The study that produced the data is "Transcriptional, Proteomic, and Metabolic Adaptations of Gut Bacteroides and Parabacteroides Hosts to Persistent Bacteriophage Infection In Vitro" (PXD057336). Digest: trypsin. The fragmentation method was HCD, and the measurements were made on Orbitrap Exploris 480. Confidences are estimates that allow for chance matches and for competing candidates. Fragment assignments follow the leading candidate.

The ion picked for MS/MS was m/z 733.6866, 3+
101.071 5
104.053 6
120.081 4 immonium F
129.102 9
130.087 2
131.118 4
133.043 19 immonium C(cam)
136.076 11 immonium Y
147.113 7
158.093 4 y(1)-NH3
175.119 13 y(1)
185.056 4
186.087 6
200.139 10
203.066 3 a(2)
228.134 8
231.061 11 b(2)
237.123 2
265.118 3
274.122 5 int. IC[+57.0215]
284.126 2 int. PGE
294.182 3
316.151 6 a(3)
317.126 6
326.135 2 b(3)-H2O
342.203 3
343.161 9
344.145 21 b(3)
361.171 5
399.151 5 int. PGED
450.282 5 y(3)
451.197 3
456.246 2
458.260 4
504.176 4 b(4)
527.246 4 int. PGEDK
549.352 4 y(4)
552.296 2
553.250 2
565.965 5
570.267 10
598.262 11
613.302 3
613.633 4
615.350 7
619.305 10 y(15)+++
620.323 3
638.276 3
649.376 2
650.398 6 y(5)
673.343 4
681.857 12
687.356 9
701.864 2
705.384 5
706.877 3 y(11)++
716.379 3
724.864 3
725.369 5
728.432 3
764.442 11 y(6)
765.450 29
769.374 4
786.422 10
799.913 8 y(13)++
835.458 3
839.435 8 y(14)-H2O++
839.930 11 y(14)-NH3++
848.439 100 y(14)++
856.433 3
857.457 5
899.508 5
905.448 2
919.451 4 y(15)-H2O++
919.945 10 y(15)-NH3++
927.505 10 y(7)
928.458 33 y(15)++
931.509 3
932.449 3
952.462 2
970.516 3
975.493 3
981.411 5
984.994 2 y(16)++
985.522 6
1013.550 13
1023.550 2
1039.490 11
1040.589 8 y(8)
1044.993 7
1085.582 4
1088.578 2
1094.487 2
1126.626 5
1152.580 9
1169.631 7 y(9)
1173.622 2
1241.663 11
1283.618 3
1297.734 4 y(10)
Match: DDIC[+57.0215]PGEDKELYNTVFKR (prob. 99%)
Modifications: carbamidomethylation on C4 | Molecular formula: C95H147N25O33S | Share of listed intensity explained: 50% | Bond coverage: 14 of 17 | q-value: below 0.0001 | Protein: Lysine--tRNA ligase (lysS, A0A139KNT0) | Measured neutral mass: 2198.038 Da | Order taken from the database: G6-E7, F16-K17